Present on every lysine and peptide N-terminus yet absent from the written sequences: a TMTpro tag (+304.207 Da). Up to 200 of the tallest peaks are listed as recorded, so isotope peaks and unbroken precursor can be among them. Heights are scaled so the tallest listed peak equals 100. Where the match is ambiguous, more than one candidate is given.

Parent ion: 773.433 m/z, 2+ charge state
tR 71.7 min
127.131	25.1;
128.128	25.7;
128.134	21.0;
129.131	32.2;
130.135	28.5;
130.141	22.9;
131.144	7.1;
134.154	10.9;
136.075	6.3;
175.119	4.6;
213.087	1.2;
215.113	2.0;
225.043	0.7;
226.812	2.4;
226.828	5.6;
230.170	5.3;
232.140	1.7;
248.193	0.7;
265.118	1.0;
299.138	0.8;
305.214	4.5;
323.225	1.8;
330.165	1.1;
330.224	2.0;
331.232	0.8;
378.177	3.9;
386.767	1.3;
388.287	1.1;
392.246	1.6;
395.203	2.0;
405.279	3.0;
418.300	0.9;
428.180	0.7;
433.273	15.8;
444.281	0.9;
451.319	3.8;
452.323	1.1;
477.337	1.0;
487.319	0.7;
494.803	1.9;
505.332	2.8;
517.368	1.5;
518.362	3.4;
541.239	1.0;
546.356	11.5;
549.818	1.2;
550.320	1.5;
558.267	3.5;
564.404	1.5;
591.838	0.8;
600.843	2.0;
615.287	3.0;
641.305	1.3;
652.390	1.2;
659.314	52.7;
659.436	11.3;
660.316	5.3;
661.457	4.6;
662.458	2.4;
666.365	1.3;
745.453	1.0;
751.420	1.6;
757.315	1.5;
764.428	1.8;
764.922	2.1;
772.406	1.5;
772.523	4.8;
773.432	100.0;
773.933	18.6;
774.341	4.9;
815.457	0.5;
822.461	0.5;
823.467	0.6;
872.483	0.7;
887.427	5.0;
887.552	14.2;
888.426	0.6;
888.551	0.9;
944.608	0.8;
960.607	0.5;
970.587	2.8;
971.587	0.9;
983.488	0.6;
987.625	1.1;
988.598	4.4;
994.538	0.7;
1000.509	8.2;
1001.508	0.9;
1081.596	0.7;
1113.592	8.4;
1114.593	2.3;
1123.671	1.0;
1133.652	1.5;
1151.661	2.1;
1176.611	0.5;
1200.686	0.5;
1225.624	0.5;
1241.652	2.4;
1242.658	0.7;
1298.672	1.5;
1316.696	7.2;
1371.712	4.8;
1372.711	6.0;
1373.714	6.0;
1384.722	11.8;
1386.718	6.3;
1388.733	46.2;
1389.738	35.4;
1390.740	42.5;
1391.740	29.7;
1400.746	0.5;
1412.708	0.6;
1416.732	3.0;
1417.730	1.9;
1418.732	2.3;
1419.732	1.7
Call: QILLDTYYGR [high, 99%]
Molecular formula: C65[13C]7H113N15[15N]2O20; Intensity explained: 63%; Cleavages seen: 8 of 9; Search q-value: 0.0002; Residues the ladder does not order: L4-D5
Ion assignments:
127.13,reporter
128.13,reporter
128.13,reporter
129.13,reporter
130.14,reporter
130.14,reporter
131.14,reporter
134.15,reporter
136.08,Y immonium
175.12,y1
215.11,y2-NH3
232.14,y2
265.12,internal-TY
305.21,intact tag
330.17,internal-LDT
378.18,y3-NH3
395.20,y3
405.28,a1
428.18,internal-TYY
433.27,b1
518.36,a2
541.24,y4-NH3
546.36,b2
558.27,y4
641.31,y5-H2O
659.31,y5
659.44,b3
660.32,y5 13C
757.32,y6-NH3
764.43,p-H2O^2+
764.92,p-NH3^2+
773.43,p^2+
773.93,p^2+ 13C
887.43,y7
887.55,b5
888.43,y7 13C
888.55,b5 13C
960.61,a6
970.59,b6-H2O
971.59,b6-H2O 13C
983.49,y8-NH3
988.60,b6
1000.51,y8
1001.51,y8 13C
1113.59,y9
1114.59,y9 13C
1123.67,a7
1133.65,b7-H2O
1151.66,b7

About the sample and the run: Proteins were subjected to digestion with trypsin. These spectra were measured on Orbitrap Fusion Lumos.